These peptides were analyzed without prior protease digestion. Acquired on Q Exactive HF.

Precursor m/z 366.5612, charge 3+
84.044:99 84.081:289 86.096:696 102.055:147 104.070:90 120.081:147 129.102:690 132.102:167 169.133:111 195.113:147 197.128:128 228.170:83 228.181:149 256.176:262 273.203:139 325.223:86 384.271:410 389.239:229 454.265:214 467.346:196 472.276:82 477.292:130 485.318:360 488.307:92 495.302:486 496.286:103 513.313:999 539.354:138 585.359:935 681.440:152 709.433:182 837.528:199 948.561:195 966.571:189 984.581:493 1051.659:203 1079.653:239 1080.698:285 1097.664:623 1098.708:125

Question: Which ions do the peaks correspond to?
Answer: b4+ (513.313), y5+ (585.359), immonium L/I (86.096), prec+ (1097.664), b4-H2O+ (495.302), b3+ (384.271), a4+ (485.318), immonium K-NH3 (84.081), b2+ (256.176), y3+ (389.239), int VKEP (454.265), b7+ (837.528), b8-H2O+ (948.561), b8+ (966.571), b6+ (709.433), y1+ (132.102), a6+ (681.440), a2+ (228.181), immonium E (102.055), b2-NH3++ (120.081), int PV (197.128), int PV-CO (169.133), b4-NH3+ (496.286), immonium E-H2O (84.044), y4+ (488.307), int PVK (325.223), int VK (228.170)

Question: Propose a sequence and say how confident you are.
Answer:
- RVKEPVKEL [99%]

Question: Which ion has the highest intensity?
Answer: The ion b4+ gives the peak at m/z 513.313; it corresponds to the first 4 residues (RVKE), charge 1+.